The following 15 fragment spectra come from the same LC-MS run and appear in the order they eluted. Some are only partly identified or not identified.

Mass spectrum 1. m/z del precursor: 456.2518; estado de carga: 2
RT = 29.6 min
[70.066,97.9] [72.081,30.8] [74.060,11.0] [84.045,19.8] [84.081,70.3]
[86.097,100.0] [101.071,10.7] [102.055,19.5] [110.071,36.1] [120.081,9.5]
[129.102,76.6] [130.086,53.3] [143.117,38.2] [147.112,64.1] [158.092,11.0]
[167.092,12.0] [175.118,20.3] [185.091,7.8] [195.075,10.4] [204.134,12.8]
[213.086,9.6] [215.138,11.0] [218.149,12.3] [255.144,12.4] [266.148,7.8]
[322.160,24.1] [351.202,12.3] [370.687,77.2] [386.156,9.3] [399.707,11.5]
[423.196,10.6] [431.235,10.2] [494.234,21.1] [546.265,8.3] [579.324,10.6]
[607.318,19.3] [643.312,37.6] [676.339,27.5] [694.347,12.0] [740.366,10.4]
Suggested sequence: LH(cam)DALSAK - 65%
Ions assigned: 84.081 -> imm K-NH3, 86.097 -> imm L/I, 110.071 -> imm H, 129.102 -> y1-H2O, 130.086 -> y1-NH3, 147.112 -> y1, 218.149 -> y2, 399.707 -> y7++, 423.196 -> b3, 494.234 -> b4, 579.324 -> a5, 607.318 -> b5, 676.339 -> b6-H2O, 694.347 -> b6

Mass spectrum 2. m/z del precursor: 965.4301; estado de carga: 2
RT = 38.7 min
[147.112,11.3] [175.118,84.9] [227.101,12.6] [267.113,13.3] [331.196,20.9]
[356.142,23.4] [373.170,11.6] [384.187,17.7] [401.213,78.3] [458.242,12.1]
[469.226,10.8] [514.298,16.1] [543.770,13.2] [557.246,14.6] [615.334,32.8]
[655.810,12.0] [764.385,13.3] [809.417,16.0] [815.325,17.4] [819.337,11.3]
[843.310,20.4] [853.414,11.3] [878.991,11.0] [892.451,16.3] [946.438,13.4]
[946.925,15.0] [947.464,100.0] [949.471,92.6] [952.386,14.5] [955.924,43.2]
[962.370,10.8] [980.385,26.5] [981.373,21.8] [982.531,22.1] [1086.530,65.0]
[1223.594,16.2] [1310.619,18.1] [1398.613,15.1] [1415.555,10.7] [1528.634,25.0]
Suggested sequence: GGSGGSTDSHHGGASYIPER with an M+1 precursor - 90%
PTMs: none
Molecular formula: C78H117N27O31
From protein: SH3 and multiple ankyrin repeat domains protein 1 (Shank1, D3YZU1)
Species: Mus musculus
Ions assigned: 175.118 -> y1, 227.101 -> PE internal, 384.187 -> y3-NH3, 401.213 -> y3, 514.298 -> y4, 543.770 -> y10++, 655.810 -> y12++, 764.385 -> y6, 892.451 -> y8, 949.471 -> y9, 952.386 -> a11, 955.924 -> parent-H2O++, 962.370 -> b11-H2O, 980.385 -> b11, 1086.530 -> y10, 1223.594 -> y11, 1310.619 -> y12, 1415.555 -> b16, 1528.634 -> b17

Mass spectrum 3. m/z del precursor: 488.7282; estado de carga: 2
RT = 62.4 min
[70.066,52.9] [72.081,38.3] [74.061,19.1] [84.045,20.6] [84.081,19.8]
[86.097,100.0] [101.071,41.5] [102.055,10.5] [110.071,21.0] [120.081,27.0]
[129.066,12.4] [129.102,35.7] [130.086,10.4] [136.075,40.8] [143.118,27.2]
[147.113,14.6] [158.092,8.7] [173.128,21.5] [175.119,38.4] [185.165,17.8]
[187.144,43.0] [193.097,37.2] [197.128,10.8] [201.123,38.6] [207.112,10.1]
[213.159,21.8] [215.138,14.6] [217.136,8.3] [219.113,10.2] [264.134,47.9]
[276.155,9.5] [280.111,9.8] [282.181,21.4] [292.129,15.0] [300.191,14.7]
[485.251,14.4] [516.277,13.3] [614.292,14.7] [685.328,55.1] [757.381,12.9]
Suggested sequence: (cam)-AYAEFYR - 80%
Ions assigned: 84.045 -> imm E-H2O, 101.071 -> a1, 102.055 -> imm E, 120.081 -> imm F, 129.066 -> b1, 136.075 -> imm Y, 158.092 -> y1-NH3, 175.119 -> y1, 264.134 -> a2, 292.129 -> b2, 485.251 -> y3, 614.292 -> y4, 685.328 -> y5

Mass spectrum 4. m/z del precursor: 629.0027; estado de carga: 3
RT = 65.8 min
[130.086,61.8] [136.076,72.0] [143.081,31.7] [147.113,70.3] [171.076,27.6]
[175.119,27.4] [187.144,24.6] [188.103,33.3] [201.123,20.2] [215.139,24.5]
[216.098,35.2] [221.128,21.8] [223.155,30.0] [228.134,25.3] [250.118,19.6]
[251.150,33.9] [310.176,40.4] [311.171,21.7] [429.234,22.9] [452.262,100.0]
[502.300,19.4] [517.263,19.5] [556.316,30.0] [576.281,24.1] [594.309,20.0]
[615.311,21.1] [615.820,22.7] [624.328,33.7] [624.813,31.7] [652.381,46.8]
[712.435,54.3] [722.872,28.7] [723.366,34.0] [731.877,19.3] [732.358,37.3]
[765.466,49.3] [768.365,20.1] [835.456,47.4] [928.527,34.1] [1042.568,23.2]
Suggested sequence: NTSSNRPLSPH(cam)LTIYK - 40%
Ions assigned: 130.086 -> y1-NH3, 136.076 -> imm Y, 147.113 -> y1, 188.103 -> a2, 216.098 -> b2, 310.176 -> y2, 556.316 -> y9-NH3++, 624.813 -> b11++, 722.872 -> b13-H2O++, 723.366 -> b13-NH3++, 731.877 -> b13++, 835.456 -> y14++, 928.527 -> y7

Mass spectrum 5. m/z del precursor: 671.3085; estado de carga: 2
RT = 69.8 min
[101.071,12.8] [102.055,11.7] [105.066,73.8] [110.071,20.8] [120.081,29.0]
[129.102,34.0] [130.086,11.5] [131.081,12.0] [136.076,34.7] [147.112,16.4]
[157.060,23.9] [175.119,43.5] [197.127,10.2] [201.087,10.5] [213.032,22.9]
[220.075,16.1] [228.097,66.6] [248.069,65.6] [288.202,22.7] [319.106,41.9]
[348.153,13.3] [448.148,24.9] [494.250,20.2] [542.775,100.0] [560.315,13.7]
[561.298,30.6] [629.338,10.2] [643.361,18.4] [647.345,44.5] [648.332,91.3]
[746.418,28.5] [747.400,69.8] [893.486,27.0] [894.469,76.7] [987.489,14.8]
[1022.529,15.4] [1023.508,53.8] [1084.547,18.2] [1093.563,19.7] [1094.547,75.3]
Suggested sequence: SC(cam)AEFVSGSQ(deam)LR - 85%
PTMs: carbamidomethylation on C2 and deamidation on Q10
Molecular formula: C55H88N16O21S
From protein: ATP synthase peripheral stalk subunit d, mitochondrial (Atp5pd, Q9DCX2)
Species: Mus musculus
Ions assigned: 102.055 -> imm E, 120.081 -> imm F, 175.119 -> y1, 201.087 -> AE internal, 220.075 -> a2, 248.069 -> b2, 288.202 -> y2, 319.106 -> b3, 348.153 -> AEF internal, 448.148 -> b4, 561.298 -> y5, 648.332 -> y6, 747.400 -> y7, 894.469 -> y8, 1023.508 -> y9, 1094.547 -> y10

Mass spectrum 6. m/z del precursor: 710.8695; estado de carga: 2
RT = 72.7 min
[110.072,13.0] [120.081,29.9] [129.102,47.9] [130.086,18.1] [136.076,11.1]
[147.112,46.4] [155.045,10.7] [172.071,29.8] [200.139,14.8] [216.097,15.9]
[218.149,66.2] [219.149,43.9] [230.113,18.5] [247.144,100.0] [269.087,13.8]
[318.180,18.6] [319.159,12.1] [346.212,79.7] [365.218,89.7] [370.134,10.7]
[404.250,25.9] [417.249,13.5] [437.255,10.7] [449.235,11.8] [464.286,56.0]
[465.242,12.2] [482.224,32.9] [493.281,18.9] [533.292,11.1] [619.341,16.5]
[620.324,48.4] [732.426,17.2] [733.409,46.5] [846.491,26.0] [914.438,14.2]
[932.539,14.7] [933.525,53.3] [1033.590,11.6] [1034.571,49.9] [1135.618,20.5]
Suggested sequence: GNNTTSLLSQ(deam)SVAK - 99%
PTMs: deamidation on Q10
Molecular formula: C58H101N17O24
From protein: Cytochrome b-c1 complex subunit 2, mitochondrial (Uqcrc2, Q9DB77)
Species: Mus musculus
Ions assigned: 129.102 -> y1-H2O, 130.086 -> y1-NH3, 147.112 -> y1, 155.045 -> b2-NH3, 172.071 -> b2, 200.139 -> y2-H2O, 218.149 -> y2, 269.087 -> b3-NH3, 370.134 -> b4-NH3, 404.250 -> y4, 533.292 -> y5, 620.324 -> y6, 733.409 -> y7, 846.491 -> y8, 933.525 -> y9, 1034.571 -> y10, 1135.618 -> y11

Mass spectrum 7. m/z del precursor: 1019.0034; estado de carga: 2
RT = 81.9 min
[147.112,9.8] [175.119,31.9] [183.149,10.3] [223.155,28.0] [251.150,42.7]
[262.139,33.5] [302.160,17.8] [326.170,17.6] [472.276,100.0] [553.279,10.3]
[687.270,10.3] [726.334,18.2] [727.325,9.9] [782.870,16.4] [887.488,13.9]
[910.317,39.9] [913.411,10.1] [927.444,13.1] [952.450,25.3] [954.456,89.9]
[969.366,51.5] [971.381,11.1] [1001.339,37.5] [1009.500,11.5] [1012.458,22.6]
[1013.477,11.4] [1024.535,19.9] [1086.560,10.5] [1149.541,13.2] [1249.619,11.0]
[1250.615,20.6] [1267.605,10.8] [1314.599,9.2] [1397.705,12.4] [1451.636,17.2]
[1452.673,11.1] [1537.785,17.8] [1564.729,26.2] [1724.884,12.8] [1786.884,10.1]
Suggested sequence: HLC(cam)TNTWVHSTNIPIDK with an M+1 precursor - 99%
PTMs: carbamidomethylation on C3
Molecular formula: C89H138N26O27S
From protein: Inositol 1,4,5-trisphosphate-gated calcium channel ITPR1 (Itpr1, P11881)
Species: Mus musculus
Ions assigned: 147.112 -> y1, 223.155 -> a2, 251.150 -> b2, 262.139 -> y2, 326.170 -> PID internal, 472.276 -> y4, 726.334 -> b12++, 727.325 -> b6, 782.870 -> b13++, 887.488 -> y8, 913.411 -> b7, 1009.500 -> parent-H2O++, 1012.458 -> b8, 1024.535 -> y9, 1149.541 -> b9, 1451.636 -> b12, 1564.729 -> b13

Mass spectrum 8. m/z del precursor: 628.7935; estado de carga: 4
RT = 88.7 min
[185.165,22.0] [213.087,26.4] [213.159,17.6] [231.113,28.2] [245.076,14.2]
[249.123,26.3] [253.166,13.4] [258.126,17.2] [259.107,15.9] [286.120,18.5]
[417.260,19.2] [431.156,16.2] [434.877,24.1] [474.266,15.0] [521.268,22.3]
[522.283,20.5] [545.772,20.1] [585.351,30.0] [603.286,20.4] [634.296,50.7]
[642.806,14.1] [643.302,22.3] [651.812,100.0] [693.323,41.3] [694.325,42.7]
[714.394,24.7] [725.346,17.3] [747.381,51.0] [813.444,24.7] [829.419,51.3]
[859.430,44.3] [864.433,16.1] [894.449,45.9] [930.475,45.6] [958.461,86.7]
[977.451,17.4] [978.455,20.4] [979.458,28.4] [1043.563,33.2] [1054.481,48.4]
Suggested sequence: no peptide assigned

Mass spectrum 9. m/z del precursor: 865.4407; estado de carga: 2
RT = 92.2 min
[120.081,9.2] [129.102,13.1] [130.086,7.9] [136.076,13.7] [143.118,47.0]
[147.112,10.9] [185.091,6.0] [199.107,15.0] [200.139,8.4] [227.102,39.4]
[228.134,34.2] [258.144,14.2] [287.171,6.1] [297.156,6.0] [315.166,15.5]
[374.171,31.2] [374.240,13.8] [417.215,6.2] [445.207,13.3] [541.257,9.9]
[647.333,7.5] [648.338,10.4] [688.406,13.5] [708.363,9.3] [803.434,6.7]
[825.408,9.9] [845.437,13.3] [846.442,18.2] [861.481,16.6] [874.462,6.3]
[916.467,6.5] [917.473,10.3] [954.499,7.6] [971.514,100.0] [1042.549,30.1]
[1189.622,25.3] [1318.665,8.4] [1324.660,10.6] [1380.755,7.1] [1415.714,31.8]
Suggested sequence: KGEPEREKPGVESMR with an M+1 precursor - 60%
Ions assigned: 287.171 -> a3, 297.156 -> b3-H2O, 315.166 -> b3, 541.257 -> b5, 954.499 -> b8, 1189.622 -> b11-H2O, 1318.665 -> b12-H2O

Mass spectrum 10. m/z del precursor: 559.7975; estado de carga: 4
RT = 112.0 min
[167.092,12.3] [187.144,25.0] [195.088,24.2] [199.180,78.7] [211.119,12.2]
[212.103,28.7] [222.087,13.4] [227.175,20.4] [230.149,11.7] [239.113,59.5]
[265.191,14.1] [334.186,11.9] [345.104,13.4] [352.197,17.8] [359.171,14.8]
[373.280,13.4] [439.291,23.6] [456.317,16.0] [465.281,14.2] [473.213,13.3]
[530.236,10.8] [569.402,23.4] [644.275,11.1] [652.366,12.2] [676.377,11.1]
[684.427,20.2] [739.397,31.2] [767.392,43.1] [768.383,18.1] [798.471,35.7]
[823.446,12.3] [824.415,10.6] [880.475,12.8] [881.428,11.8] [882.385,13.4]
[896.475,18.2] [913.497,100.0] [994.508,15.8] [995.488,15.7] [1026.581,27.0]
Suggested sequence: none found

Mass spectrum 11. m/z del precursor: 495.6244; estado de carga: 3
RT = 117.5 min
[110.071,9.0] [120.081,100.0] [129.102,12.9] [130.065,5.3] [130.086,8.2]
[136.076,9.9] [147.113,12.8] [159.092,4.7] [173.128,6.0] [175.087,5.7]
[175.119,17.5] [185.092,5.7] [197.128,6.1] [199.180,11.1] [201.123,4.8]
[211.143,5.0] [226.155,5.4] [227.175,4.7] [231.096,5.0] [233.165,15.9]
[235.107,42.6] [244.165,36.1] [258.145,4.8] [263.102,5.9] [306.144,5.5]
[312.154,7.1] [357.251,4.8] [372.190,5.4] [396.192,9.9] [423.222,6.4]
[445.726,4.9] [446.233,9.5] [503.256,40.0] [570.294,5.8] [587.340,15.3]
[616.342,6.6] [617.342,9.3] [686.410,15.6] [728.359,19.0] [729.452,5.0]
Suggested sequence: LLTTAEAVVTEIPK - 90%
PTMs: none
Molecular formula: C67H117N15O22
From protein: 60 kDa heat shock protein, mitochondrial (Hspd1, P63038)
Species: Mus musculus
Ions assigned: 129.102 -> y1-H2O, 130.086 -> y1-NH3, 147.113 -> y1, 199.180 -> a2, 226.155 -> y2-H2O, 227.175 -> b2, 244.165 -> y2, 357.251 -> y3, 587.340 -> y5, 686.410 -> y6

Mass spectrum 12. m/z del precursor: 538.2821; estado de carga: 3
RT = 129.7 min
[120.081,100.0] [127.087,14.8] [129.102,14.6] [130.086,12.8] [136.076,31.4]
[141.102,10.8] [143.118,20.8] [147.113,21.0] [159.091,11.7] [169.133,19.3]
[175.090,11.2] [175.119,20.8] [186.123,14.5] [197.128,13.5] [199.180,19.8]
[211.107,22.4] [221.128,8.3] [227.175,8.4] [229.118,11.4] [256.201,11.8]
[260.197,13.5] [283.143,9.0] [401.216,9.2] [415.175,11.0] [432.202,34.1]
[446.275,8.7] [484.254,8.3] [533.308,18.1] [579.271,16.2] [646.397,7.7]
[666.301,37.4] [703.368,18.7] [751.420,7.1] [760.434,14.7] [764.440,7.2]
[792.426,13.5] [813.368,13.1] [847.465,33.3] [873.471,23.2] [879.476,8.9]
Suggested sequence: (cam)-KLPVGFTFSFPC(cam)R - 60%; alternatively K(cam)LPVGFTFSFPC(cam)R - 20%
Positional isomers that this scan does not fully resolve.
Ions assigned for the leading candidate: 120.081 -> imm F, 141.102 -> b2-H2O++, 175.119 -> y1, 186.123 -> b1, 401.216 -> PVGF internal, 415.175 -> y3-NH3, 432.202 -> y3, 579.271 -> y4, 666.301 -> y5, 813.368 -> y6

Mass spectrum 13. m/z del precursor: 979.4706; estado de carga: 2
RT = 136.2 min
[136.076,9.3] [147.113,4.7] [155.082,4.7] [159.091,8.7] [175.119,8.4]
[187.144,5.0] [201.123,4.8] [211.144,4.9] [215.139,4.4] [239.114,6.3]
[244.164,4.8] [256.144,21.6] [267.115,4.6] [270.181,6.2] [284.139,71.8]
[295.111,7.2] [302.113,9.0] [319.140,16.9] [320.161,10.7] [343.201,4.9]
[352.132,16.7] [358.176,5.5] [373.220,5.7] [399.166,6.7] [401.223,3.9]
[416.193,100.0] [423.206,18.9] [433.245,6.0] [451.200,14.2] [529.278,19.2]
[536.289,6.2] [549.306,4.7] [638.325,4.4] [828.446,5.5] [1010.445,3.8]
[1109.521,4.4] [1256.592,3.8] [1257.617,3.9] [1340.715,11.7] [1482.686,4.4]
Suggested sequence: QSFLSYN(deam)GAEQFLEPAR - 25%; alternatively TGPNFGRQFYMC(cam)ARPR - 25%
More than one sequence is compatible with the scan.
Ions assigned for the leading candidate: 136.076 -> imm Y, 175.119 -> y1, 1482.686 -> y13

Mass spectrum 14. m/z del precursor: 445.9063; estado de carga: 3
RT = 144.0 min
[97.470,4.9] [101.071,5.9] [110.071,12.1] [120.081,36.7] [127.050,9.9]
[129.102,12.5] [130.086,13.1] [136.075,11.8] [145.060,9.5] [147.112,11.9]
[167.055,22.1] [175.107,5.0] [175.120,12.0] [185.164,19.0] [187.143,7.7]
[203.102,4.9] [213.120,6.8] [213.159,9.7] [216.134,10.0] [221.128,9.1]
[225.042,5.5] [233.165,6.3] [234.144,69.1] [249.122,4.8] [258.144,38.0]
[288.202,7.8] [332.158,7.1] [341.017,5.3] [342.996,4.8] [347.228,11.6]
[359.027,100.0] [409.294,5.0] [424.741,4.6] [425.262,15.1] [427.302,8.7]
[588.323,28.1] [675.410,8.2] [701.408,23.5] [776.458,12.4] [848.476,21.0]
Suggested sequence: (cam)-DLTTFLYHLR - 60%; alternatively D(cam)LTTFLYHLR - 5%
Positional isomers that this scan does not fully resolve.
Ions assigned for the leading candidate: 110.071 -> imm H, 120.081 -> imm F, 136.075 -> imm Y, 145.060 -> a1, 175.120 -> y1, 258.144 -> a2, 288.202 -> y2, 424.741 -> y6++, 425.262 -> y3, 588.323 -> y4, 701.408 -> y5, 848.476 -> y6

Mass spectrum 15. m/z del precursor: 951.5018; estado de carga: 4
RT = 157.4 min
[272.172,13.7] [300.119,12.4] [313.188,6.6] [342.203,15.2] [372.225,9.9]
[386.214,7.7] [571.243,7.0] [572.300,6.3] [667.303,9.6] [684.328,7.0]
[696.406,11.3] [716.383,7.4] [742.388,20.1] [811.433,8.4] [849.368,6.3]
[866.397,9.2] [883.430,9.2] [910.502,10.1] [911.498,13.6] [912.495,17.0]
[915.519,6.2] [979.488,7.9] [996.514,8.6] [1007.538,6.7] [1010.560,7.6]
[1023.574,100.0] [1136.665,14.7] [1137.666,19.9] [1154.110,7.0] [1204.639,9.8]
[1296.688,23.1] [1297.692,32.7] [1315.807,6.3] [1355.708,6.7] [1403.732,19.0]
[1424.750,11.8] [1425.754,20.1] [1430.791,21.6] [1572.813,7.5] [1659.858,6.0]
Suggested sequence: NNEGGVIAQLPSDVTSFN(deam)QTGLKPGEEYIVNVVALK with an M+1 precursor - 45%; alternatively NNEGGVIAQLPSDVTSFNQ(deam)TGLKPGEEYIVNVVALK with an M+1 precursor - 15%
Ions assigned for the leading candidate: 300.119 -> PSD internal, 313.188 -> IAQ internal, 571.243 -> b6, 667.303 -> b7-NH3, 684.328 -> b7, 866.397 -> b9-NH3, 883.430 -> b9, 915.519 -> y17++, 979.488 -> b10-NH3, 996.514 -> b10, 1154.110 -> y21++, 1204.639 -> y22++, 1403.732 -> y26++, 1430.791 -> y13

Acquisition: Sample species: Mus musculus. The sample: genotype: wild type. Cleaved with trypsin. The instrument in this experiment was Q Exactive Plus; ions were fragmented by HCD.